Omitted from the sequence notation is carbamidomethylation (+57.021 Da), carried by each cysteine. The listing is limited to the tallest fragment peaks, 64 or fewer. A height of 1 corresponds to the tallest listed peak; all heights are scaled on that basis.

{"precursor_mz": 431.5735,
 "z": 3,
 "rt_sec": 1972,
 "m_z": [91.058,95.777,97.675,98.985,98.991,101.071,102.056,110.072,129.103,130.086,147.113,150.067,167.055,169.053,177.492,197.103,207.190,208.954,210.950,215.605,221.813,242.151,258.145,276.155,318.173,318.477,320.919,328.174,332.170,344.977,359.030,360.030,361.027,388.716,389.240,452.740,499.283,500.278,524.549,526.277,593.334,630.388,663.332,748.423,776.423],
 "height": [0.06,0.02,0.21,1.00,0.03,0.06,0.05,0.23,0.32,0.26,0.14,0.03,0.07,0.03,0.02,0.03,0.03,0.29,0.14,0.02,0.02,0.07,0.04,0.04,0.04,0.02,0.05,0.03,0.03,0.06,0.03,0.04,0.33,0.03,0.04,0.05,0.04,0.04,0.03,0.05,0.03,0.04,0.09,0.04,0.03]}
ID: GGGRPTHLQLEK
How sure: 99%
Backbone bonds with an ion: 7 of 11 | Source protein: Uncharacterized protein (LtaPh_0304900, A0A640KCT2) | Measured neutral mass: 1291.699 Da | Order not shown by the fragments: G1-R4, P5-T6
Peak identities: [(147.113, "y1"), (276.155, "y2"), (389.240, "y3"), (630.388, "y5"), (328.174, "b4"), (526.277, "b6"), (663.332, "b7"), (332.170, "b7(2+)"), (776.423, "b8"), (388.716, "b8(2+)"), (452.740, "b9(2+)"), (129.103, "y1-H2O"), (130.086, "y1-NH3"), (258.145, "y2-H2O"), (499.283, "y4-H2O"), (500.278, "y4-NH3"), (748.423, "a8"), (101.071, "imm Q"), (102.056, "imm E"), (110.072, "imm H")]

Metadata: The study's record names Leishmania tarentolae and Trypanosoma cruzi cruzi. Digestion: trypsin. Recorded with HCD fragmentation (instrument: Q Exactive).